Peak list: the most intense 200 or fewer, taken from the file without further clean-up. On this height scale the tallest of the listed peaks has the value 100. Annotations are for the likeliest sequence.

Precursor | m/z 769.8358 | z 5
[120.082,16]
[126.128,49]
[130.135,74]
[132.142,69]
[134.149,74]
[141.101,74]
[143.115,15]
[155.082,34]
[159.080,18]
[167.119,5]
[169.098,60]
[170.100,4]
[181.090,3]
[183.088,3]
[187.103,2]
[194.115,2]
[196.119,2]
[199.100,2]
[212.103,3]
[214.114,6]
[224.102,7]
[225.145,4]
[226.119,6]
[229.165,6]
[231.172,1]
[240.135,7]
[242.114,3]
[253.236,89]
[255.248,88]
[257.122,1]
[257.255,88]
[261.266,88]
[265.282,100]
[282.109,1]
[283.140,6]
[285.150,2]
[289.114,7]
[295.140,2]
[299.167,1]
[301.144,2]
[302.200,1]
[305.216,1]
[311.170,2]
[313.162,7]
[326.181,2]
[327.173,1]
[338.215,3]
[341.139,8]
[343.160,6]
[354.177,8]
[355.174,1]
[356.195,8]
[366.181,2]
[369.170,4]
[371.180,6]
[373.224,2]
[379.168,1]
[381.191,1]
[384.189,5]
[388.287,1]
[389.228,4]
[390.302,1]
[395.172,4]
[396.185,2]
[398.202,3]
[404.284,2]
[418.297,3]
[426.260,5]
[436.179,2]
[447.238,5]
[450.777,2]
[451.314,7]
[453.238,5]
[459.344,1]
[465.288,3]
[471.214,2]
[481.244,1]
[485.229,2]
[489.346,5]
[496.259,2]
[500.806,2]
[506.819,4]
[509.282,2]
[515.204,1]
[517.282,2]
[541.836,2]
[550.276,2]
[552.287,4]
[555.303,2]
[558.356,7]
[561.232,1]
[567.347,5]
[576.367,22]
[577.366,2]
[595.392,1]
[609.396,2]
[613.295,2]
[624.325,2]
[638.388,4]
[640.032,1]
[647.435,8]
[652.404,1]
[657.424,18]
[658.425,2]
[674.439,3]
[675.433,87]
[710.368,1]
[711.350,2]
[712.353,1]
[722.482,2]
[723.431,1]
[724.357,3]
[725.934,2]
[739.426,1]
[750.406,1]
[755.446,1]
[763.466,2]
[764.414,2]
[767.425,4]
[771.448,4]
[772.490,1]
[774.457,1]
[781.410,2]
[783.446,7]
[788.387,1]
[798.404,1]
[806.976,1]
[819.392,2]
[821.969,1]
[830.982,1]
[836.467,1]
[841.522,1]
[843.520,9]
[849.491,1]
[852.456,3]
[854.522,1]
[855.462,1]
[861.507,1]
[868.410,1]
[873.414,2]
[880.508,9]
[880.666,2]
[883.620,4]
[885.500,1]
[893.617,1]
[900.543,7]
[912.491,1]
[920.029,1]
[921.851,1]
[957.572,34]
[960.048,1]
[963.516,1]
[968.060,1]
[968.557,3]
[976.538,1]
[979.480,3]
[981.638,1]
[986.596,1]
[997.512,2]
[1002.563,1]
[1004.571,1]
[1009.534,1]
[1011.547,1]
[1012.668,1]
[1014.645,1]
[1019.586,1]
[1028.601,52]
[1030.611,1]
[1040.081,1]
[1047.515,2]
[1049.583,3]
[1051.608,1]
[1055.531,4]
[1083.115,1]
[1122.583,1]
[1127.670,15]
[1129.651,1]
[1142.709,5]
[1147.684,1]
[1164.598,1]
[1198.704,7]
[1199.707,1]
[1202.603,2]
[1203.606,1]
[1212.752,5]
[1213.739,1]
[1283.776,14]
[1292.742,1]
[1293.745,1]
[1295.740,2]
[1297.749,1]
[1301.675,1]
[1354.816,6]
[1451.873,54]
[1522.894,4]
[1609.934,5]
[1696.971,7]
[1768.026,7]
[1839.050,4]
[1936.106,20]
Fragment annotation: [(451.314, "y1"), (883.620, "y2"), (1012.668, "y3"), (1212.752, "y5"), (1283.776, "y6"), (1354.816, "y7"), (1451.873, "y8"), (1522.894, "y9"), (1609.934, "y10"), (1696.971, "y11"), (1768.026, "y12"), (920.029, "y13++"), (1936.106, "y14"), (968.557, "y14++"), (1083.115, "y17++"), (418.297, "b1"), (576.367, "b3"), (675.433, "b4"), (772.490, "b5"), (843.520, "b6"), (900.543, "b7"), (957.572, "b8"), (1028.601, "b9"), (1127.670, "b10"), (1198.704, "b11"), (1839.050, "b19"), (960.048, "y14-NH3++"), (558.356, "b3-H2O"), (657.424, "b4-H2O"), (390.302, "a1"), (647.435, "a4"), (224.102, "PGS-H2O internal"), (226.119, "PAG internal"), (240.135, "AAP internal"), (242.114, "PGS internal"), (257.122, "AGGA internal"), (283.140, "PAGG internal"), (311.170, "AAPA internal"), (343.160, "SSAP internal"), (354.177, "PAGGA internal"), (384.189, "PGSAA internal"), (305.216, "whole tag"), (126.128, "reporter"), (130.135, "reporter"), (132.142, "reporter"), (134.149, "reporter"), (577.366, "b3 isotope"), (658.425, "b4-H2O isotope"), (1199.707, "b11 isotope")]
Sequences that fit:
1. [TMTpro]-LASVPAGGAVAVSAAPGSAAPAASSAPAAAEEK[TMTpro]K[TMTpro] | secure, 99%
Modified residues: a TMTpro tag on the N-terminus, a TMTpro tag on K33 and a TMTpro tag on K34; Elemental formula: C150[13C]21H285N39[15N]6O53; Share of listed intensity explained: 43%; Backbone bonds with an ion: 25 of 33; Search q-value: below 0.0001; Protein match: Large ribosomal subunit protein P2 (Rplp2, G3I3H2); Position in protein: 62-95; Precursor neutral mass: 3844.143 Da

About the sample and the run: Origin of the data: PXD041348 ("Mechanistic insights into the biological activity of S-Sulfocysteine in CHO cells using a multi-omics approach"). Source organism: Cricetulus griseus. Conditions of this sample: run type: fraction series; strain: CHO-K1 GS; material: cells; extract: tryptic peptides, high pH reversed-phase fraction; fraction: fraction 3. Digest: trypsin. The experiment used timsTOF Pro as its mass spectrometer.